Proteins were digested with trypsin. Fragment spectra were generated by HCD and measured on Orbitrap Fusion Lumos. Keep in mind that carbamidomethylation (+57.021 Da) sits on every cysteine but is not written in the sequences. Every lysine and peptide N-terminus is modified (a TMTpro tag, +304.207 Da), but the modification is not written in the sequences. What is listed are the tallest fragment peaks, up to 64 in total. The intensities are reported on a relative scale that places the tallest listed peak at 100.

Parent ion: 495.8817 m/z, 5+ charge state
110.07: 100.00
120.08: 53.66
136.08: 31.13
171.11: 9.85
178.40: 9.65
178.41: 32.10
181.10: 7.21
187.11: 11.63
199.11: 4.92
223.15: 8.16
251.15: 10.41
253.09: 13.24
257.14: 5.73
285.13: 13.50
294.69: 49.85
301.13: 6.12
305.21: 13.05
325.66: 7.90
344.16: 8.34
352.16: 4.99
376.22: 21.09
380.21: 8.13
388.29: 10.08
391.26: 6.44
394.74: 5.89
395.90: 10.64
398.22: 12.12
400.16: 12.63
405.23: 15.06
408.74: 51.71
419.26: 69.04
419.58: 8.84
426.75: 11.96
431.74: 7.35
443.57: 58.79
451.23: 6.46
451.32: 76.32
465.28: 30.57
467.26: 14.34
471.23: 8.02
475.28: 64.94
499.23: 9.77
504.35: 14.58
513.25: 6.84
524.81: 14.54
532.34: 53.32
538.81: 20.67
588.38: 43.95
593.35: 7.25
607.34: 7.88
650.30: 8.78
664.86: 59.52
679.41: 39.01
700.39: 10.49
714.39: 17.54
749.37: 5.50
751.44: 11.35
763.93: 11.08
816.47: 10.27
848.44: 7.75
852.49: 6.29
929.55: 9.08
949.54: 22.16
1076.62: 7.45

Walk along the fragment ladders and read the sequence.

With a charge of 5+, the precursor at m/z 495.8817 amounts to 2474.372 Da as a neutral molecule.

In the y series, reading runs from the C-terminus and begins at water plus a proton (19.018):
y1 451.32: +432.30 = K(+304.21)
y2 588.38: +137.06 = H
y3 751.44: +163.06 = Y
y4 852.49: +101.05 = T
y5 949.54: +97.05 = P
Mass difference, last y ion to MH+: 1525.84 = a gap (residues unknown)

b ladder, starting at 1.007 for a proton, read from the N-terminus:
b1 419.26: +418.25 = N with the terminal +304.21
b2 532.34: +113.08 = L/I
b3 679.41: +147.07 = F
b4 816.47: +137.06 = H
b5 929.55: +113.08 = L/I
b6 1076.62: +147.07 = F

The complement of y 949.54 lies 450.23 from b 1076.62: a gap (residues unknown)

Combined: NLFHLF(450.23 Da)PTYHK. These steps give only the mass of each gap. L is written for L/I.

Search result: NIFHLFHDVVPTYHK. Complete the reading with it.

The gap of 450.23 is HDVV, calculated 450.223.
Calculated mass 2474.372 Da; observed 2474.372 Da.

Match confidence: high
Peak assignments:
110.07 immonium H
451.32 y1
419.26 b1
475.28 y5++
664.86 b8++
443.57 b8+++
120.08 immonium F
532.34 b2
408.74 b4++
294.69 y2++
588.38 y2
679.41 b3
136.08 immonium Y
465.28 b5++
949.54 y5
376.22 y3++
538.81 b6++
714.39 b9++
405.23 b7+++
504.35 a2
524.81 y6++
467.26 y9+++
285.13 int(FH)
253.09 int(HD)
305.21 whole tag
400.16 int(FHD)
398.22 int(IFH)
426.75 y4++
751.44 y3
763.93 b10++
700.39 y9++
251.15 y3+++
816.47 b4
171.11 int(PT-CO)
499.23 int(FHDV)
929.55 b5
607.34 b7++
1076.62 b6
181.10 int(PT-H2O)
513.25 int(LFHD)
451.23 int(HDVV)
391.26 a1
852.49 y4
301.13 int(YH)
257.14 int(FH-CO)
352.16 int(HDV)
199.11 int(PT)